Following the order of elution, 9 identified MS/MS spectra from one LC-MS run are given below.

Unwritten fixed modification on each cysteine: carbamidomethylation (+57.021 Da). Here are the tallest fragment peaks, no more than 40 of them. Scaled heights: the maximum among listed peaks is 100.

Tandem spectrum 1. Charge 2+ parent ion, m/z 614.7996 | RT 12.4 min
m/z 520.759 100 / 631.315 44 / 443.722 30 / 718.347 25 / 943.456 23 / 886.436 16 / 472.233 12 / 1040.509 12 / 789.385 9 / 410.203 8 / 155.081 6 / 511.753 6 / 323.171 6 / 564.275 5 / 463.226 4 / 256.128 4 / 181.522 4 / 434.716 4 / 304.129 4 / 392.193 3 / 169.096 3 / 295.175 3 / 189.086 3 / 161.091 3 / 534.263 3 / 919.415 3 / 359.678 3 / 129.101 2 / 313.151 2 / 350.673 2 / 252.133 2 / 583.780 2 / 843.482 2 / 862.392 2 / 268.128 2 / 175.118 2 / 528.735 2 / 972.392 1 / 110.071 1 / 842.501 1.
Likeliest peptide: TSPGPASPASGSGR
Certainty: high
Modified residues: none
Error: +0.2 ppm
Explained intensity: 92%
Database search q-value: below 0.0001
Protein: Uncharacterized protein (TGME49_318525, S8FCQ3)
Identified fragments:
175.118: y1
463.226: y5
534.263: y6
631.315: y7
718.347: y8
359.678: y8++
789.385: y9
886.436: y10
443.722: y10++
943.456: y11
472.233: y11++
1040.509: y12
520.759: y12++
564.275: y13++
189.086: b2
350.673: y8-H2O++
434.716: y10-H2O++
511.753: y12-H2O++
268.128: b3-H2O
161.091: a2
155.081: int(PG)
169.096: int(PA)
252.133: int(PGP)
256.128: int(PAS)
313.151: int(GPAS)
323.171: int(PGPA)
410.203: int(PGPAS)

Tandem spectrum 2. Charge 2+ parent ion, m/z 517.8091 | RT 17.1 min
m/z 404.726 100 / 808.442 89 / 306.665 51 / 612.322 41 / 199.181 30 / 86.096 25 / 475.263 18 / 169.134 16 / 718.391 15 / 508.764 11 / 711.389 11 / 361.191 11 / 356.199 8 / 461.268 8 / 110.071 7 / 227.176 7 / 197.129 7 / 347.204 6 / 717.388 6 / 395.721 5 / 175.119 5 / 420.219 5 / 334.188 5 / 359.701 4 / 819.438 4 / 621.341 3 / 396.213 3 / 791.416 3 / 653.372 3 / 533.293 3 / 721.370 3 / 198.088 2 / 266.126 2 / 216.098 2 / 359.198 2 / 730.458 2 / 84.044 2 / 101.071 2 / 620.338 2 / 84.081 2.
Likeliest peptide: LLPVHQATR
Certainty: high
Modified residues: none
Error: +0.4 ppm
Explained intensity: 85%
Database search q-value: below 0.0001
Protein: Rhoptry neck protein RON6 (RON6, S8GK12)
Identified fragments:
175.119: y1
347.204: y3
475.263: y4
612.322: y5
306.665: y5++
711.389: y6
356.199: y6++
808.442: y7
404.726: y7++
461.268: y8++
227.176: b2
791.416: y7-NH3
395.721: y7-H2O++
396.213: y7-NH3++
199.181: a2
169.134: int(PV-CO)
197.129: int(PV)
266.126: int(HQ)
334.188: int(PVH)
84.044: imm. Q-NH3
86.096: imm. L/I
101.071: imm. Q
110.071: imm. H

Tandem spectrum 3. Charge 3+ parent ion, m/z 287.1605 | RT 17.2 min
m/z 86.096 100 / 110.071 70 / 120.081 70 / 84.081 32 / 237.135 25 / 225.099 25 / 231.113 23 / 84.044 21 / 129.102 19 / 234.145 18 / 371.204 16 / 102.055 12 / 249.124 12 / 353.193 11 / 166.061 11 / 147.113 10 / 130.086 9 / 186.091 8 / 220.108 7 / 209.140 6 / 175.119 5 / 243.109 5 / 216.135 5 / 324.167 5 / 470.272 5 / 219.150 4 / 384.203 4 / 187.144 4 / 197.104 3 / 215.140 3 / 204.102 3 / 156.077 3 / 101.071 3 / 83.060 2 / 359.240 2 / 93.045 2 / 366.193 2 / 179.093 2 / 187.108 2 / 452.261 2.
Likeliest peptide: IEFVHSK
Certainty: high
Modified residues: none
Error: -0.3 ppm
Explained intensity: 82%
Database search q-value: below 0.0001
Protein: Casein kinase I (Q6QNM1)
Identified fragments:
147.113: y1
234.145: y2
371.204: y3
470.272: y4
129.102: y1-H2O
130.086: y1-NH3
216.135: y2-H2O
353.193: y3-H2O
452.261: y4-H2O
215.140: a2
197.104: int(HS-CO)
209.140: int(VH-CO)
225.099: int(HS)
237.135: int(VH)
324.167: int(VHS)
384.203: int(FVH)
84.044: imm. E-H2O
84.081: imm. K-NH3
86.096: imm. L/I
102.055: imm. E
110.071: imm. H
120.081: imm. F

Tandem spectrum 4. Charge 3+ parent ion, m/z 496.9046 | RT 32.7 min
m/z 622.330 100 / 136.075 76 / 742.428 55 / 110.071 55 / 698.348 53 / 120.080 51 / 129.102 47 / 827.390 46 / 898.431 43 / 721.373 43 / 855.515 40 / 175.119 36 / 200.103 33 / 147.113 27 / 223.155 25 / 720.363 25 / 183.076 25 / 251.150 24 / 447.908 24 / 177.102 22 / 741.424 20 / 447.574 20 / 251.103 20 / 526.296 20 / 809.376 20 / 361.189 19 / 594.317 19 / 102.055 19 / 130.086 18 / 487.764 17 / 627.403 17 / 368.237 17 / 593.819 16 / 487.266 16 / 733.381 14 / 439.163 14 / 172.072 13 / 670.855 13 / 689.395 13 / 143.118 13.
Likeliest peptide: AQLDYAEGDEHLK
Certainty: high
Modified residues: none
Error: +1.8 ppm
Explained intensity: 40%
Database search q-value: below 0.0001
Protein: PX domain-containing protein (TGME49_262460, S8F7V2)
Identified fragments:
147.113: y1
526.296: y4
698.348: y6
827.390: y7
898.431: y8
200.103: b2
129.102: y1-H2O
130.086: y1-NH3
809.376: y7-H2O
183.076: b2-NH3
102.055: imm. E
110.071: imm. H
136.075: imm. Y

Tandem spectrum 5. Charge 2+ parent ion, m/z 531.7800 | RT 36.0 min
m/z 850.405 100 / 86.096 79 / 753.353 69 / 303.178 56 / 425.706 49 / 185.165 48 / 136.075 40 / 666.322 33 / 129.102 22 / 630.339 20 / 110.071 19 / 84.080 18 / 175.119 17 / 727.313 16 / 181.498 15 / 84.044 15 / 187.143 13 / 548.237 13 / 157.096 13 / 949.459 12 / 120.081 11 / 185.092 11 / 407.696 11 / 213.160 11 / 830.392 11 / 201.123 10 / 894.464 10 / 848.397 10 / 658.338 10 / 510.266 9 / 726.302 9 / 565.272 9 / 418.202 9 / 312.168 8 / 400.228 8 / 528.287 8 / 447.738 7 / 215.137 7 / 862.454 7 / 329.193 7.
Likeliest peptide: VIPSTFDQR
Certainty: fairly high
Modified residues: none
Error: -4.8 ppm
Explained intensity: 64%
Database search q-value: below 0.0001
Protein: Nucleoporin FG repeat region protein (TGME49_313430, S8EXW7)
Identified fragments:
175.119: y1
303.178: y2
418.202: y3
565.272: y4
666.322: y5
753.353: y6
850.405: y7
425.706: y7++
213.160: b2
185.165: a2
157.096: int(PS-CO)
185.092: int(PS)
548.237: int(PSTFD)
84.044: imm. Q-NH3
86.096: imm. L/I
120.081: imm. F

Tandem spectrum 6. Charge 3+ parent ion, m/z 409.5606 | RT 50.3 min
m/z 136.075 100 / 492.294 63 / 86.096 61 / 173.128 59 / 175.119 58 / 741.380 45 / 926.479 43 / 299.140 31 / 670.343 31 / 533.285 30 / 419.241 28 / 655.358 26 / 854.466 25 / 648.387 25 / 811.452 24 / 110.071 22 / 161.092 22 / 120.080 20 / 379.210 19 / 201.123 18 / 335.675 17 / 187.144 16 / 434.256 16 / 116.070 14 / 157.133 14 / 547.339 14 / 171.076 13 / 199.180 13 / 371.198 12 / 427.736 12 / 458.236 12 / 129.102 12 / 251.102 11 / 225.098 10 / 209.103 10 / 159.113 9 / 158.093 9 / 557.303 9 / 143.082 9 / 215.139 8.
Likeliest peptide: TSALLAHNPFR
Certainty: high
Modified residues: none
Error: +2.6 ppm
Explained intensity: 42%
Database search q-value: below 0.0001
Protein: Rhoptry protein, putative (TGME49_315940, S8EQK5)
Identified fragments:
175.119: y1
419.241: y3
533.285: y4
670.343: y5
335.675: y5++
741.380: y6
371.198: y6++
854.466: y7
427.736: y7++
158.093: y1-NH3
171.076: b2-H2O
161.092: a2
209.103: int(AH)
86.096: imm. L/I
110.071: imm. H
120.080: imm. F

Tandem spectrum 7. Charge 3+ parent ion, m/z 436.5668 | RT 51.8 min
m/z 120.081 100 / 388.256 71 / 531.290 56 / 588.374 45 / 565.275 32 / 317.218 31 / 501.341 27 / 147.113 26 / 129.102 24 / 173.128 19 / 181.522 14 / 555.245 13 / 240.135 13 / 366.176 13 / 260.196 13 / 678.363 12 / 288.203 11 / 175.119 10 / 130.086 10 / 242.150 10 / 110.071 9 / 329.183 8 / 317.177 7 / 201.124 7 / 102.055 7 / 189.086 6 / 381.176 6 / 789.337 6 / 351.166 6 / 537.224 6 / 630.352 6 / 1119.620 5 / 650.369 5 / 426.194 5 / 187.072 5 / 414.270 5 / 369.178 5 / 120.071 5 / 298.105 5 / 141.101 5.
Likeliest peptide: EKEEGFSLAGLK
Certainty: high
Modified residues: none
Error: +1.3 ppm
Explained intensity: 66%
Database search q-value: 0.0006
Protein: DnaJ domain-containing protein (TGME49_232050, A0A125YZM0)
Identified fragments:
147.113: y1
260.196: y2
317.218: y3
388.256: y4
501.341: y5
588.374: y6
129.102: y1-H2O
130.086: y1-NH3
240.135: b2-H2O
369.178: b3-H2O
555.245: b5-H2O
789.337: b7-H2O
102.055: a1
173.128: int(SL-CO)
187.072: int(EG)
201.124: int(SL)
242.150: int(LAG)
329.183: int(SLAG)
120.081: imm. F

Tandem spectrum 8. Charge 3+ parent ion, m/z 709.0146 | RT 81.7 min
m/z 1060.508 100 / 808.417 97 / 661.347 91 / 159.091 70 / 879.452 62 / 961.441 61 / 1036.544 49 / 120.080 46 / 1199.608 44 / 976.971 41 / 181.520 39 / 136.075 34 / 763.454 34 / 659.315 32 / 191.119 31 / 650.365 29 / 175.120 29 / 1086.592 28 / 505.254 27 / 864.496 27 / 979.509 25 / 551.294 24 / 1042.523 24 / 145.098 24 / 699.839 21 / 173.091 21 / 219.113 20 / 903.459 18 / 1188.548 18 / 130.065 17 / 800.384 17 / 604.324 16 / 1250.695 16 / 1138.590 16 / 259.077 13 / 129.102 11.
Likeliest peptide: TAAYDRPADVWAFGVVCAR
Certainty: high
Modified residues: only the fixed ones
Error: +0.4 ppm
Explained intensity: 63%
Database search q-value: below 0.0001
Protein: Tyrosine kinase-like (TKL) protein (TGME49_301270, A0A125YK18)
Identified fragments:
175.120: y1
505.254: y4
604.324: y5
661.347: y6
808.417: y7
879.452: y8
976.971: y17++
173.091: b2
961.441: b9
1060.508: b10
659.315: b12++
145.098: a2
191.119: int(AF-CO)
219.113: int(AF)
120.080: imm. F
136.075: imm. Y
159.091: imm. W

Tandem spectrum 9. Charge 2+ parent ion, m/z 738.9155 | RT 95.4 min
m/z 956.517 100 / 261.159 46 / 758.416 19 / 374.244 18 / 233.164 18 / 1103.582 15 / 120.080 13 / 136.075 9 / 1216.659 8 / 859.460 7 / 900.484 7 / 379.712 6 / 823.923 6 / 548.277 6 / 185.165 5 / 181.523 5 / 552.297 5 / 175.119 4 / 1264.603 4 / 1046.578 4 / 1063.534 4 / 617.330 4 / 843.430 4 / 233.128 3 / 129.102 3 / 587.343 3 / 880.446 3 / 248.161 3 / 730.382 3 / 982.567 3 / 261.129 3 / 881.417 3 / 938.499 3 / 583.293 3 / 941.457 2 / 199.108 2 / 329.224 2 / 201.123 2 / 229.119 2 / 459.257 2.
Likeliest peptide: LFLFPTPLSSAQR
Certainty: high
Modified residues: none
Error: +1.9 ppm
Explained intensity: 76%
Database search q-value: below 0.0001
Protein: Uncharacterized protein (TGME49_263840, S8F8D3)
Identified fragments:
175.119: y1
548.277: y5
758.416: y7
379.712: y7++
859.460: y8
956.517: y9
1103.582: y10
552.297: y10++
1216.659: y11
261.159: b2
374.244: b3
938.499: y9-H2O
233.164: a2
199.108: int(PT)
201.123: int(LS)
459.257: int(LFPT)
120.080: imm. F

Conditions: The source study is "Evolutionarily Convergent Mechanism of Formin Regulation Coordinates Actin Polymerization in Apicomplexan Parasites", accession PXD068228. The sample under study is from Toxoplasma gondii ME49. Experimental condition: strain: ME49; extract: in-gel tryptic digest. Peptides were generated by digestion with trypsin. Source instrument: Orbitrap Eclipse.